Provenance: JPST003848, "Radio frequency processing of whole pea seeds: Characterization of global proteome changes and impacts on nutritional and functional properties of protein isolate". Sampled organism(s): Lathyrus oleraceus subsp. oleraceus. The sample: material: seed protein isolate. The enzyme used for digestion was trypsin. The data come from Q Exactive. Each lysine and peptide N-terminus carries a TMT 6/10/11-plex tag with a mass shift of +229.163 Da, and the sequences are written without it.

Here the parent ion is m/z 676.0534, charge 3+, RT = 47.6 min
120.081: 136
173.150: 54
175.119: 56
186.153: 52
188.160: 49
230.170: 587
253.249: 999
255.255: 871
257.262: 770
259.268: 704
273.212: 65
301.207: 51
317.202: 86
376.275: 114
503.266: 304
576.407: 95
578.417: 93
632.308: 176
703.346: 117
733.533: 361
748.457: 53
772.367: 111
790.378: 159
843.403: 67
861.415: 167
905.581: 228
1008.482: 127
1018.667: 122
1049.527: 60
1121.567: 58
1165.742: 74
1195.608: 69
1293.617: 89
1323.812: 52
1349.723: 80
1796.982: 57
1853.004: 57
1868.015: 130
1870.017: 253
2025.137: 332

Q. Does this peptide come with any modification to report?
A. No modification to report.

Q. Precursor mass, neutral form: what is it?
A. Mass (neutral) 2025.138 Da, computed as (m/z − 1.00728) × 3.

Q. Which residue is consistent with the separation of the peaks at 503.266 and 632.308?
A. The spacing comes out at 129.042. That corresponds to glutamate (E), residue mass 129.043.

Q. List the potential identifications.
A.
1) SADEASAFIGDKK [99%]

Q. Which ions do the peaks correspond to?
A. 120.081 [F immonium] | 230.170 [whole tag] | 317.202 [b1] | 376.275 [y1] | 503.266 [b3] | 632.308 [b4] | 703.346 [b5] | 733.533 [y2] | 772.367 [b6-H2O] | 790.378 [b6] | 843.403 [b7-H2O] | 861.415 [b7] | 905.581 [y4] | 1008.482 [b8] | 1018.667 [y5] | 1121.567 [b9] | 1165.742 [y6] | 1293.617 [b11] | 1323.812 [y8]

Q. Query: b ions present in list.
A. b1, b3, b4, b5, b6, b7, b8, b9 and b11.

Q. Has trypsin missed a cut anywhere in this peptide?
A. Yes: after K12 (1 in all).

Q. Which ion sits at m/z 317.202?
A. The peak at m/z 317.202 is assigned to b1, which represents the first residue (S), charge 1+.